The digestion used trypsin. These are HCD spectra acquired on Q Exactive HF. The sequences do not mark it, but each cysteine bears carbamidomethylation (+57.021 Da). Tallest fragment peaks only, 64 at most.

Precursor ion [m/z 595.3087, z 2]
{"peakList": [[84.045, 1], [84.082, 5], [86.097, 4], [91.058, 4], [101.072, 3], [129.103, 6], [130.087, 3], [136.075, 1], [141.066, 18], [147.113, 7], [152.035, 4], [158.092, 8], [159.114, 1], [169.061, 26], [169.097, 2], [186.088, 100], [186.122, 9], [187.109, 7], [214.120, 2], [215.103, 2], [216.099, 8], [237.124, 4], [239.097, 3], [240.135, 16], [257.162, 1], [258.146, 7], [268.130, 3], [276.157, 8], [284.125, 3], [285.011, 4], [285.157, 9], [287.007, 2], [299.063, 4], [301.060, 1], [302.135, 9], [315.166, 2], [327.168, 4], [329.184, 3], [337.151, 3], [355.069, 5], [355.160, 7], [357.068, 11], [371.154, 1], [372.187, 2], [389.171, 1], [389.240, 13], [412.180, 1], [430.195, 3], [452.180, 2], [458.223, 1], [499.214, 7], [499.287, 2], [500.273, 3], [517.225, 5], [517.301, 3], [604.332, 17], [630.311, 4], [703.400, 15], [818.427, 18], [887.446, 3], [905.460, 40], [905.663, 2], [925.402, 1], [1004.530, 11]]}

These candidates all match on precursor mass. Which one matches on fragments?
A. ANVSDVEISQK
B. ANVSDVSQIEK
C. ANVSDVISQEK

Candidate B.

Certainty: 99%
Fragment assignments:
m/z 147.113: y1 +K
m/z 276.157: y2 +E
m/z 389.240: y3 +I
m/z 517.301: y4 +Q
m/z 604.332: y5 +S
m/z 703.400: y6 +V
m/z 818.427: y7 +D
m/z 905.460: y8 +S
m/z 1004.530: y9 +V
m/z 186.088: b2 +AN
m/z 285.157: b3 +V
m/z 372.187: b4 +S
m/z 129.103: y1-H2O
m/z 130.087: y1-NH3
m/z 258.146: y2-H2O
m/z 499.287: y4-H2O
m/z 500.273: y4-NH3
m/z 887.446: y8-H2O
m/z 169.061: b2-NH3
m/z 268.130: b3-NH3
m/z 355.160: b4-NH3
m/z 158.092: a2
m/z 257.162: a3
m/z 159.114: int. VS-CO
m/z 169.097: int. VS-H2O
m/z 186.122: int. NV-CO
m/z 187.109: int. VS
m/z 214.120: int. NV
m/z 215.103: int. DV
m/z 216.099: int. SQ
m/z 284.125: int. VSD-H2O
m/z 302.135: int. VSD
m/z 315.166: int. VSQ
m/z 329.184: int. SQI
m/z 389.171: int. SDVS
m/z 430.195: int. DVSQ
m/z 458.223: int. SQIE
m/z 84.045: imm. E-H2O
m/z 84.082: imm. K-NH3
m/z 86.097: imm. L/I
m/z 101.072: imm. Q